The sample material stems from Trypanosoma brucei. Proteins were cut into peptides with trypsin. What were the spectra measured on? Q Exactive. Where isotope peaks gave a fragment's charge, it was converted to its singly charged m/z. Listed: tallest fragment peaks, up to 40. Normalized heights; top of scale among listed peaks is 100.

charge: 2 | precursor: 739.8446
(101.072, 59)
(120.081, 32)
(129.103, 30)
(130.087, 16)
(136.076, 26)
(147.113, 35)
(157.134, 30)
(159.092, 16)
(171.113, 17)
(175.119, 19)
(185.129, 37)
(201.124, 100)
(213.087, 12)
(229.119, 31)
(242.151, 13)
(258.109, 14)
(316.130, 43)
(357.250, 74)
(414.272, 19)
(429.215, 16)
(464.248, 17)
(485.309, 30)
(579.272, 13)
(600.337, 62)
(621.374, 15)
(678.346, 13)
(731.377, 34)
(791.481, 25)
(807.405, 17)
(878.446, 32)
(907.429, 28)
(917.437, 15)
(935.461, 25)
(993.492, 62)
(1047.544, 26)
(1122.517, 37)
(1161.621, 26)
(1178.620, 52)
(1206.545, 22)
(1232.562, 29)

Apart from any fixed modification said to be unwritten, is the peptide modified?
Yes (deamidation on N8).

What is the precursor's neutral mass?
M = (m/z − 1.00728) × 2 = 1477.675 Da.

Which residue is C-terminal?
Lysine [K].

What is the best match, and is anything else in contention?
DLQEDFMN(+0.98)GAPLK [near certain, 99%]

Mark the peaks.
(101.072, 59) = immonium Q
(120.081, 32) = immonium F
(129.103, 30) = y1-H2O
(130.087, 16) = y1-NH3
(136.076, 26) = unknown
(147.113, 35) = y1
(157.134, 30) = unknown
(159.092, 16) = unknown
(171.113, 17) = unknown
(175.119, 19) = unknown
(185.129, 37) = unknown
(201.124, 100) = a2
(213.087, 12) = unknown
(229.119, 31) = b2
(242.151, 13) = internal LQ
(258.109, 14) = internal QE
(316.130, 43) = unknown
(357.250, 74) = y3
(414.272, 19) = unknown
(429.215, 16) = unknown
(464.248, 17) = unknown
(485.309, 30) = y5
(579.272, 13) = unknown
(600.337, 62) = y6
(621.374, 15) = unknown
(678.346, 13) = unknown
(731.377, 34) = y7
(791.481, 25) = unknown
(807.405, 17) = unknown
(878.446, 32) = y8
(907.429, 28) = unknown
(917.437, 15) = unknown
(935.461, 25) = unknown
(993.492, 62) = unknown
(1047.544, 26) = unknown
(1122.517, 37) = y10
(1161.621, 26) = unknown
(1178.620, 52) = unknown
(1206.545, 22) = unknown
(1232.562, 29) = y11-H2O

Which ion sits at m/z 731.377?
Ion: y7. m/z: 731.377. Corresponds to the last 7 residues (MNGAPLK), charge 1+.